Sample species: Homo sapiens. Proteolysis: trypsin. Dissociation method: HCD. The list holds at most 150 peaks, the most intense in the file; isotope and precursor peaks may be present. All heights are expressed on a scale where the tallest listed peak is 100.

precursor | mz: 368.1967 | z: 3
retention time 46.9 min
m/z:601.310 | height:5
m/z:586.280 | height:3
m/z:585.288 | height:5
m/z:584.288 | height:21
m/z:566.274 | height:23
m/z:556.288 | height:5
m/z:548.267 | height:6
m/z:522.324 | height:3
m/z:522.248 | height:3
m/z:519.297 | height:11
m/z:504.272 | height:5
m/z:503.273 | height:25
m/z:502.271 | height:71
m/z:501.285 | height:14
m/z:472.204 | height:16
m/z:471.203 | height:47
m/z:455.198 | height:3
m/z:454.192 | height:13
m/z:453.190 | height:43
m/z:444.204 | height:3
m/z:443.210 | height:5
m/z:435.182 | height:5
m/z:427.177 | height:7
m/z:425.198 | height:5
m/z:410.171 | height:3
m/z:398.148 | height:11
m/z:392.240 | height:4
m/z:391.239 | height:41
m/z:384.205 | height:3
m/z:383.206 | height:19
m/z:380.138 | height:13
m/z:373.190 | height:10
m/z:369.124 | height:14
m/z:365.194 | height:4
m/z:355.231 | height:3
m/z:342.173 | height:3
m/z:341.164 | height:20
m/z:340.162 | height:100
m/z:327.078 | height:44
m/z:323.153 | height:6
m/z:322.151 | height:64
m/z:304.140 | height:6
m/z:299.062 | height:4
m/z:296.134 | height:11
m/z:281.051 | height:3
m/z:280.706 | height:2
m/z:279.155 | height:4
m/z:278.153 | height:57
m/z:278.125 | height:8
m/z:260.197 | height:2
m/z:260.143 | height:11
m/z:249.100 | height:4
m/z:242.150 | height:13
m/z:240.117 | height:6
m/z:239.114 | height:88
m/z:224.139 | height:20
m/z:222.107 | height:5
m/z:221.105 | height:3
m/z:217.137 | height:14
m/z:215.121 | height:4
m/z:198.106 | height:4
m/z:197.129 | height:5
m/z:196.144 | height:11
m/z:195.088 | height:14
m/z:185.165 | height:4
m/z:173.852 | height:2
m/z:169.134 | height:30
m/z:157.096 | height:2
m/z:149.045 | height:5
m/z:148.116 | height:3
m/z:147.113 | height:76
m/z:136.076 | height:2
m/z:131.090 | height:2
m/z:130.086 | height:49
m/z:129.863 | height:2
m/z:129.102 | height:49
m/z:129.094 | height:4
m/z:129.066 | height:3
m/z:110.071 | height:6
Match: THTMLQLMK
Reliability: confident
Alternatives: none found
Modified residues: none; Calculated monoisotopic mass: 1101.5675 Da; Explained intensity: 73%; Source protein: Granule associated Rac and RHOG effector protein 1 (GARRE1, O15063); Protein positions: 368-376; Taxon: Homo sapiens; Observed mass: 1101.568 Da; Stretches of unproven order: T1-H2
Ion assignments: immonium H 110.071, y1-H2O 129.102, y1-NH3 130.086, y1-NH3 iso1 131.090, y1 147.113, y1 iso1 148.116, b2-H2O 221.105, b2 239.114, b2 iso1 240.117, int LQ 242.150, y2-H2O 260.143, y2 278.153, y2 iso1 279.155, b3-H2O 322.151, b3-H2O iso1 323.153, b3 340.162, b3 iso1 341.164, int MLQ 373.190, y3 391.239, y3 iso1 392.240, a4 443.210, b4-H2O 453.190, b4-H2O iso1 454.192, b4-H2O iso2 455.198, b4 471.203, b4 iso1 472.204, y4-H2O 501.285, y4-NH3 502.271, y4-NH3 iso1 503.273, y4-NH3 iso2 504.272, y4 519.297, b5-H2O 566.274, b5 584.288, b5 iso1 585.288